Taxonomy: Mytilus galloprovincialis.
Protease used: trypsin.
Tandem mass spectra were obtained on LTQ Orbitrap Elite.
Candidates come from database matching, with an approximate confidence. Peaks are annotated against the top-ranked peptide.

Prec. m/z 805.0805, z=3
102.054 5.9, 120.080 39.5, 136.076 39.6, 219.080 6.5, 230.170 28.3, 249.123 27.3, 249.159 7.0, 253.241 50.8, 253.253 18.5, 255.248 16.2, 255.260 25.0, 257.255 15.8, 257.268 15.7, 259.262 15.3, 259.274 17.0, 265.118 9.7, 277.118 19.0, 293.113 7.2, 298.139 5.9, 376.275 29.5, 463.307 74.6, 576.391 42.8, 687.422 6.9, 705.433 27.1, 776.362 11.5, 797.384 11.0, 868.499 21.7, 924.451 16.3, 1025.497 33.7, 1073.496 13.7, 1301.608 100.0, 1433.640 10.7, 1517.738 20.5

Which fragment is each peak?
376.275 is y1+; 463.307 is y2+; 576.391 is y3+; 705.433 is y4+; 868.499 is y5+; 277.118 is b2+; 776.362 is b7+; 1073.496 is b10+; 1301.608 is b12+; 687.422 is y4-H2O+; 249.123 is a2+; 265.118 is internal YE-CO; 293.113 is internal YE; 298.139 is internal PAE; 102.054 is immonium E; 120.080 is immonium F; 136.076 is immonium Y; 230.170 is tag ion

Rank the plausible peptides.
FETGNARPAEIDMLYELSK[+229.1629]
Certainty: firm

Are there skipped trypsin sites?
There are none.

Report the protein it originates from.
NADH dehydrogenase [ubiquinone] flavoprotein 1, mitochondrial (MGAL_10B050832, A0A8B6BFI3), residues 404 to 422.